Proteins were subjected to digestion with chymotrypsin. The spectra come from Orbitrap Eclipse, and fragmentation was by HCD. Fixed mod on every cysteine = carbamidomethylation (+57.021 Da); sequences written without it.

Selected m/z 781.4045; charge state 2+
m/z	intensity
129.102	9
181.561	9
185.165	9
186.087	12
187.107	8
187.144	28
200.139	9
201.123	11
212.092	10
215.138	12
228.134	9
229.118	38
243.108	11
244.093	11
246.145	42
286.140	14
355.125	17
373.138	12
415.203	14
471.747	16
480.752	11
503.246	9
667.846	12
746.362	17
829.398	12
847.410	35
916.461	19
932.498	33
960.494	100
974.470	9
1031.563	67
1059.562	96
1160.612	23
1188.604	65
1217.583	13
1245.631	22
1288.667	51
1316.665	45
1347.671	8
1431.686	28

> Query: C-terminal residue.
Leucine or isoleucine, L/I.

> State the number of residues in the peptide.
Peptide length = 14 residues.

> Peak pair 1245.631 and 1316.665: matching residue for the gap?
The gap equals 71.034 and corresponds to alanine (A), which has a residue mass of 71.037.

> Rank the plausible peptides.
TICRNTTLVEGANL (near certain, 99%)

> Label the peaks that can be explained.
186.087 is int AN, 187.144 is a2, 215.138 is b2, 228.134 is y2-H2O, 229.118 is y2-NH3, 243.108 is int GAN, 246.145 is y2, 286.140 is int VEG, 415.203 is b7-H2O++, 471.747 is b8-H2O++, 480.752 is b8++, 503.246 is y5, 746.362 is b6, 829.398 is b7-H2O, 847.410 is b7, 932.498 is a8, 960.494 is b8, 1031.563 is a9, 1059.562 is b9, 1160.612 is a10, 1188.604 is b10, 1245.631 is b11, 1288.667 is a12, 1316.665 is b12, 1347.671 is y12

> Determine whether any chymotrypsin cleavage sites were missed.
The sequence shows 1: after L8.

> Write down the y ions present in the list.
y2, y5 and y12.